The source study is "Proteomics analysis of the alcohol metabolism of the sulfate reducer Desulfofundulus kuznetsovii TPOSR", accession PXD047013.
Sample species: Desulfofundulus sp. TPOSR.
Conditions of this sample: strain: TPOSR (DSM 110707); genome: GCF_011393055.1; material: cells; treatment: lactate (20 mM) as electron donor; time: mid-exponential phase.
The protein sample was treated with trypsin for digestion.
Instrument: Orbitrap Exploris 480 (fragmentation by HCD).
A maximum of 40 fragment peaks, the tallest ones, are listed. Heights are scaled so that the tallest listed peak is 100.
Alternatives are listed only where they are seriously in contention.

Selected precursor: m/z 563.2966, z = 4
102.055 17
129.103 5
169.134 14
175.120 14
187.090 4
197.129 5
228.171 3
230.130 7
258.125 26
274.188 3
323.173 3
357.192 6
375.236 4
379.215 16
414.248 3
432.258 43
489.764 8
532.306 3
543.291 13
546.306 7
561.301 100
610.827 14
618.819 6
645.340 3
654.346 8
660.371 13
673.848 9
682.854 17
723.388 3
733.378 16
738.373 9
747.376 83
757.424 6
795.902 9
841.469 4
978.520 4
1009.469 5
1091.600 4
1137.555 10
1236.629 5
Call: AWVKLNEHLESGEPVEGTVR 99%
Modified residues: none | Theoretical neutral mass: 2249.1440 Da | Mass error: +5.9 ppm | Bonds covered: 14 of 19 | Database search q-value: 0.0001
Ions assigned:
- 561.301: y5
- 747.376: b13++
- 432.258: y4
- 258.125: b2
- 102.055: immonium E
- 682.854: b12++
- 379.215: y7++
- 175.120: y1
- 169.134: PV-CO internal
- 610.827: b10++
- 543.291: y5-H2O
- 660.371: y6
- 738.373: b13-H2O++
- 795.902: b14++
- 673.848: b12-H2O++
- 654.346: b11++
- 489.764: b8++
- 230.130: a2
- 546.306: b9++
- 757.424: y7
- 357.192: b3
- 197.129: PV internal
- 978.520: b8
- 375.236: y3
- 1091.600: b9
- 645.340: b11-H2O++
- 274.188: y2
- 414.248: y4-H2O
- 228.171: VK internal